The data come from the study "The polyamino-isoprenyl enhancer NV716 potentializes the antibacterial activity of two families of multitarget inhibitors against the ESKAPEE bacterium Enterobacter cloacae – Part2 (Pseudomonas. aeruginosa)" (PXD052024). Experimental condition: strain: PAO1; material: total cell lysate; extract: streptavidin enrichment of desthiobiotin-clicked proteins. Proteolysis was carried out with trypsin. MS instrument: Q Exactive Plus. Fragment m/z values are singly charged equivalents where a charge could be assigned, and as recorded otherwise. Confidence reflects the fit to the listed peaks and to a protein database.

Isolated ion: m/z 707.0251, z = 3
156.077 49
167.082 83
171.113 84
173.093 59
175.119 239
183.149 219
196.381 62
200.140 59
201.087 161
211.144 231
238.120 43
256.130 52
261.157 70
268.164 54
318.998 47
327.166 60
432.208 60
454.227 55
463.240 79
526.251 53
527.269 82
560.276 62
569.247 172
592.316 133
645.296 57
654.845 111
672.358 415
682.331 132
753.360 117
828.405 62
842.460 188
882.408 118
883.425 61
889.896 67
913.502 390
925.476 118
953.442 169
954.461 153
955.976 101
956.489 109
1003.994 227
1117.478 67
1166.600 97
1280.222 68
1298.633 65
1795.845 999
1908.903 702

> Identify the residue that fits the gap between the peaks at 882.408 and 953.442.
It works out to 71.034, which fits alanine (A) (residue mass 71.037).

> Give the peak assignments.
{"175.119": "y1 +R", "569.247": "y4 +AC(+57.02)Y", "682.331": "y5 +I", "753.360": "y6 +A", "882.408": "y7 +E", "953.442": "y8 +A", "1795.845": "y16", "1908.903": "y17 +L", "211.144": "b2 +LP", "925.476": "b9", "463.240": "b9^2", "1166.600": "b11 +IQ", "889.896": "y16-NH3^2", "454.227": "b9-H2O^2", "183.149": "a2", "171.113": "LG internal", "173.093": "AE-CO internal", "201.087": "AE internal", "268.164": "PLG internal"}

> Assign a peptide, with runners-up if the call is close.
LPLGGSRDEIQAEAIAC(+57.02)YR
Assignment confidence: firm, 99%
Not ruled out: n/a

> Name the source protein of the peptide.
NAD-specific glutamate dehydrogenase (gdhB, Q9HZE0), residues 859 to 877.

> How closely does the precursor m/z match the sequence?
+0.3 ppm, based on a calculated m/z of 707.0249.